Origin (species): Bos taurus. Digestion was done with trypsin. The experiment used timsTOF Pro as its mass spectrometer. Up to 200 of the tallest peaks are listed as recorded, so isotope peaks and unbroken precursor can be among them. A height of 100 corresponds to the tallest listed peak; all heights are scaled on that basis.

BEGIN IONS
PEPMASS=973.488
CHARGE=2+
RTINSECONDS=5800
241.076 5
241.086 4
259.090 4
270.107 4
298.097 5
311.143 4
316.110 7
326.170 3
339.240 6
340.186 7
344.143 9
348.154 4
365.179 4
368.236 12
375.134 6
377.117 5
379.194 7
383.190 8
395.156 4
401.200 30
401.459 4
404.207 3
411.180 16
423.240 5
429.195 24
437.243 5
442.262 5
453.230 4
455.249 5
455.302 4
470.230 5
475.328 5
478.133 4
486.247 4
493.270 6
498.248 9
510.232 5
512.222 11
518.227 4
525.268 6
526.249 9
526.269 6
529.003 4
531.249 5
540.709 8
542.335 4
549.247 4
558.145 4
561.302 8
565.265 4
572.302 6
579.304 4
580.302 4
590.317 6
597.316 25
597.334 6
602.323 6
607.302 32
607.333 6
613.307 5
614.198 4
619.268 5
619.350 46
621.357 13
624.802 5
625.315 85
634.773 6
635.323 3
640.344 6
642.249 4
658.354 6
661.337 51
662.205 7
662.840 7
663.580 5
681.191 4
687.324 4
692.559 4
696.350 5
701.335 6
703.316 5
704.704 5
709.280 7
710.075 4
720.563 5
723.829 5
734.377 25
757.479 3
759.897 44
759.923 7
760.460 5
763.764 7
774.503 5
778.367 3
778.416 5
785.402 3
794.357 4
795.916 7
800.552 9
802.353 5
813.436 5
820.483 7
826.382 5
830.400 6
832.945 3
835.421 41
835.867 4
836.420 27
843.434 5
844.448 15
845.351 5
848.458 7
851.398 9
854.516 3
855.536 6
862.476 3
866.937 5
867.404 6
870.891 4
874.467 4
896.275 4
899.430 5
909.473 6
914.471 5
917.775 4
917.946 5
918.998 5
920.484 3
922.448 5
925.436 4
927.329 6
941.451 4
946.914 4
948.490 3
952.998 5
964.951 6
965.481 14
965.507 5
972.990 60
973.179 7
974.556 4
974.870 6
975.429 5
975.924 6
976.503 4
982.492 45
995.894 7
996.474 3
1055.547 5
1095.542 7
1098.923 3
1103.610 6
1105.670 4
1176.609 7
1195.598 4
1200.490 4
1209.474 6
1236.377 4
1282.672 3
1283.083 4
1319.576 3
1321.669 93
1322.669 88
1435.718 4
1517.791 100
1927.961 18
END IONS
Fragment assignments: 1517.791 y13 | 1321.669 y11 | 1322.669 y11 iso1 | 625.315 b6 | 661.337 y11++ | 619.350 y5 | 982.492 y8 | 835.421 y7 | 607.302 b6-H2O | 401.200 a4 | 836.420 y7 iso1 | 734.377 y6 | 597.316 a6 | 429.195 b4 | 411.180 b4-H2O | 844.448 y15++ | 526.249 b5 | 498.248 a5 | 851.398 b8 | 340.186 internal PEL | 316.110 b3 | 602.323 y5-NH3 | 241.076 b2-H2O | 298.097 b3-H2O | 259.090 b2 | 326.170 internal VPE
Candidate: EEGLPVPELFTDPLFSR (confidence 99%)
Formula: C90H136N20O28
Monoisotopic mass: 1944.9833 Da
Bonds covered: 10 of 16
Protein match: Peroxisomal carnitine O-octanoyltransferase (CROT, O19094)
Species: Bos taurus
Measured neutral mass: 1944.961 Da
Stretches of unproven order: P7-E8, P13-R17